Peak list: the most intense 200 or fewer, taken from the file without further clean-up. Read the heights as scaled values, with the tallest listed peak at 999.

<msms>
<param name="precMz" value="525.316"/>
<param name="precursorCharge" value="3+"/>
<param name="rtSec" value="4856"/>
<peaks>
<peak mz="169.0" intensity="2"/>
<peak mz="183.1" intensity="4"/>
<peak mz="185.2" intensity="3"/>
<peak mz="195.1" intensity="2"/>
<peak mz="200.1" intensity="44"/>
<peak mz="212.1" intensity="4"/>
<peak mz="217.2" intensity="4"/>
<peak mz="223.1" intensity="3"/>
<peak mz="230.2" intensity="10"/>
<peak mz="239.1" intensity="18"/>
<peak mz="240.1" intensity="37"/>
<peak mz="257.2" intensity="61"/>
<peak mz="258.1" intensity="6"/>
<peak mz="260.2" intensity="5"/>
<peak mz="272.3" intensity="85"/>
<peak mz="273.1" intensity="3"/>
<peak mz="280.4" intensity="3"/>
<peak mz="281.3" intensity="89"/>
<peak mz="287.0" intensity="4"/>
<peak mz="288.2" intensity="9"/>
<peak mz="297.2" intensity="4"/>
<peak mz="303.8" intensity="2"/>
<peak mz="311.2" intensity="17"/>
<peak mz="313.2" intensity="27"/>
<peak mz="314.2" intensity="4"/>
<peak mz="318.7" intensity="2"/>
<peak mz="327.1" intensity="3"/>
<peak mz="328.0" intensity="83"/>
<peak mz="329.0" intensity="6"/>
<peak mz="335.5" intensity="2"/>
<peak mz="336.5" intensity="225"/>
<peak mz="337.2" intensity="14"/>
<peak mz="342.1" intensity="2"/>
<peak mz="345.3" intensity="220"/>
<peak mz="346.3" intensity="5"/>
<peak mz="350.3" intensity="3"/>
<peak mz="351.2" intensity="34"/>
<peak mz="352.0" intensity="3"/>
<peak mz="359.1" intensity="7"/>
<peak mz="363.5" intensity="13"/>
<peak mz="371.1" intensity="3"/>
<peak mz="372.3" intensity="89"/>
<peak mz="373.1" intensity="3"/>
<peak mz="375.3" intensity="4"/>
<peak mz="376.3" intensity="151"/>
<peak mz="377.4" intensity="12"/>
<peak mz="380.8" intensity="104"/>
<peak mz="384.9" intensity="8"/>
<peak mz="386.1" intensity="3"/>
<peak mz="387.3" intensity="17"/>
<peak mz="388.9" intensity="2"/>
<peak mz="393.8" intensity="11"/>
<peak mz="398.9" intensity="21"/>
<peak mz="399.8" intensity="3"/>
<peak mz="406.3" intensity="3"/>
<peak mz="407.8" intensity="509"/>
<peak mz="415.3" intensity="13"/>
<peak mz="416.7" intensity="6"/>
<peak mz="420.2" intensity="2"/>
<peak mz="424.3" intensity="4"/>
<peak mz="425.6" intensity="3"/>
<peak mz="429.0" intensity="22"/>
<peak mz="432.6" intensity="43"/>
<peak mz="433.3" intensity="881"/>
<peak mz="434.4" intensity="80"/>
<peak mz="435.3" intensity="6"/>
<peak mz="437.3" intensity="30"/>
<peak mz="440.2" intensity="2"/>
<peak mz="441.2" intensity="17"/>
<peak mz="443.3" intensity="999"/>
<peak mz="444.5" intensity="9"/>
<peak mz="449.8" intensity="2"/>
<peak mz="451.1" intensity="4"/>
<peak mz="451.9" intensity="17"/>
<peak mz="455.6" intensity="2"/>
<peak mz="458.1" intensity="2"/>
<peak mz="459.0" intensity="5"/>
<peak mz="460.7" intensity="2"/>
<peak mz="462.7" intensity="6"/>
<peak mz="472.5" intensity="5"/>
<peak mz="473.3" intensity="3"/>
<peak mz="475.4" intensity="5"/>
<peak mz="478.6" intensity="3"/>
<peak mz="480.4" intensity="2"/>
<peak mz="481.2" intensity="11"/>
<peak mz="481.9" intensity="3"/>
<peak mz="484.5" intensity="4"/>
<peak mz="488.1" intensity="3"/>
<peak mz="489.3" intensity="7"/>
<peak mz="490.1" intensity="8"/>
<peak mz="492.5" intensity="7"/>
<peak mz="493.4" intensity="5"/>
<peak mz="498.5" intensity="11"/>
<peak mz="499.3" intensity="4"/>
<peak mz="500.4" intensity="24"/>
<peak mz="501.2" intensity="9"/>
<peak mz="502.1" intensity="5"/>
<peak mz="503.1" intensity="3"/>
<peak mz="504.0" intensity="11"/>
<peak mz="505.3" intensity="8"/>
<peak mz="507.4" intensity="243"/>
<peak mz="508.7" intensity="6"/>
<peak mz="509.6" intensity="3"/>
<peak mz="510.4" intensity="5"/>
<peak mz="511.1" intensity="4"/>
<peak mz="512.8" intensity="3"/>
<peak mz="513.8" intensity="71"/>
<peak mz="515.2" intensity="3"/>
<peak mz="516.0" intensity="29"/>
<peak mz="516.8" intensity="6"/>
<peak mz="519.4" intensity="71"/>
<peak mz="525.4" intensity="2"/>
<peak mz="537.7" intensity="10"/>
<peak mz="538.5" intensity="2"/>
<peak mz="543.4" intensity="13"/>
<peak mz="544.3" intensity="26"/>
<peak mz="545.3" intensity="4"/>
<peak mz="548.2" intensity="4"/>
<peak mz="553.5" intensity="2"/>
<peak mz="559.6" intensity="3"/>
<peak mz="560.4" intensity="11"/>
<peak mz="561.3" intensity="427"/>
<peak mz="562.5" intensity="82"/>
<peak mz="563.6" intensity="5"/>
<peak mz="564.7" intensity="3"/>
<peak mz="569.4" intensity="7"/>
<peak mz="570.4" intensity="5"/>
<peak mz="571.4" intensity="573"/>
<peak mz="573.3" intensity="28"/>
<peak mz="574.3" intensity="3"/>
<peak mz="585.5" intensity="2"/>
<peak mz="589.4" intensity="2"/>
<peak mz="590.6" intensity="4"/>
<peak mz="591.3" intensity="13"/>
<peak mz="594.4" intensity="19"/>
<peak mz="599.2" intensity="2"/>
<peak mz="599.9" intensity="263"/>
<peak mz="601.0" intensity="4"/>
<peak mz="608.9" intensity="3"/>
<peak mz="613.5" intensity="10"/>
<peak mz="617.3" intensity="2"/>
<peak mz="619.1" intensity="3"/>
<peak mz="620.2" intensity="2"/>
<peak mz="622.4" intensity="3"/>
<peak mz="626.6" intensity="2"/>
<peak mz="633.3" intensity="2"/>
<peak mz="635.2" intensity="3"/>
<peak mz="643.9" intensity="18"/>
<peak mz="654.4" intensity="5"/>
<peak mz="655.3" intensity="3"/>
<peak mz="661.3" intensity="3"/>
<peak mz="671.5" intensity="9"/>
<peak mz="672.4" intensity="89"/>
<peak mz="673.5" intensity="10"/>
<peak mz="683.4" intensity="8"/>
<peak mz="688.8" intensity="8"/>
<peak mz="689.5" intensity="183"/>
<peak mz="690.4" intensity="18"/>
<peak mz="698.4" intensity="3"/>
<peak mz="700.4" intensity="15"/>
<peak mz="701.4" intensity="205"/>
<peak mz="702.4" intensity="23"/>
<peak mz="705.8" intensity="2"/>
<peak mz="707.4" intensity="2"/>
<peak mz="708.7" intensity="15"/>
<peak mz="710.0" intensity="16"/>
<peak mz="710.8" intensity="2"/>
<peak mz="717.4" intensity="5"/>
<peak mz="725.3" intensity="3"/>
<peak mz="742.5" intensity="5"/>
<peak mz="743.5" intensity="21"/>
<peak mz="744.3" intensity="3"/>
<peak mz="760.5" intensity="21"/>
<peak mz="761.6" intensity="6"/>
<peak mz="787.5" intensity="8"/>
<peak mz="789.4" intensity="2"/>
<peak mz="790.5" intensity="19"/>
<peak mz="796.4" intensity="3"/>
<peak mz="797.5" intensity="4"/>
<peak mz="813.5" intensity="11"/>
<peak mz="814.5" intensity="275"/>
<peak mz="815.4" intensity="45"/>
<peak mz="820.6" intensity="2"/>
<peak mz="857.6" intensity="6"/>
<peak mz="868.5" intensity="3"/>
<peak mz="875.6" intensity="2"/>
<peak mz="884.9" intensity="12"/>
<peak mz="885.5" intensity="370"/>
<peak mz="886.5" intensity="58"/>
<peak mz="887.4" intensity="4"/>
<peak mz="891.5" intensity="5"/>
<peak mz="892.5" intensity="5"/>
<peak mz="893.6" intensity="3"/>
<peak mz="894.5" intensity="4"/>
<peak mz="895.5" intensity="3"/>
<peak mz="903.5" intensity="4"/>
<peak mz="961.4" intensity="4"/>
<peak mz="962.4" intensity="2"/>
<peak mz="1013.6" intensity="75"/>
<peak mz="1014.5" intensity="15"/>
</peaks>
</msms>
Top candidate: (tmt)-TLEQLAQQGK(tmt) - high
PTMs: a TMT 6/10/11-plex tag on the N-terminus and a TMT 6/10/11-plex tag on K10 | Matched intensity: 77% | Organism: Homo sapiens | Measured neutral mass: 1572.926 Da | Order not shown by the fragments: T1-E3
Assignments:
- y3++, 281.3
- y4++, 345.3
- y1, 376.3
- y1 13C, 377.4
- y5++, 380.8
- b5-H2O++, 398.9
- b5++, 407.8
- y2, 433.3
- y6++, 437.3
- b6++, 443.3
- b7++, 507.4
- p-H2O+++, 519.4
- y3-NH3, 544.3
- y3-NH3 13C, 545.3
- y3, 561.3
- y3 13C, 562.5
- b8++, 571.4
- b3, 573.3
- b3 13C, 574.3
- b9++, 599.9
- y4-NH3, 672.4
- y4-NH3 13C, 673.5
- y4, 689.5
- y4 13C, 690.4
- b4, 701.4
- b4 13C, 702.4
- y5-NH3, 743.5
- y5-NH3 13C, 744.3
- y5, 760.5
- y5 13C, 761.6
- b5, 814.5
- b5 13C, 815.4
- b6, 885.5
- b6 13C, 886.5
- b7, 1013.6
- b7 13C, 1014.5

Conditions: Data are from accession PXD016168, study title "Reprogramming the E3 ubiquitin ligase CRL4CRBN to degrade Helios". The sample material stems from Homo sapiens. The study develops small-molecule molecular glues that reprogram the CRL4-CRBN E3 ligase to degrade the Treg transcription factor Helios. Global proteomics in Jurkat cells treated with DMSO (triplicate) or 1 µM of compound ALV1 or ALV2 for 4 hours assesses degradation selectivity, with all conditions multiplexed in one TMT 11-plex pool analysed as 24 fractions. Recorded for this sample: run type: fraction series; strain: Jurkat; material: cells; health: T-cell acute lymphoblastic leukemia cell line; time: 4 hours; tmt channels: vehicle (DMSO) x3, ALV1 1 µM, ALV2 1 µM; fraction: 7. The sample was digested using trypsin. Fragmentation was carried out by CID, with Orbitrap Fusion Lumos as the instrument. The fragment scans are low resolution (about ±0.5 m/z).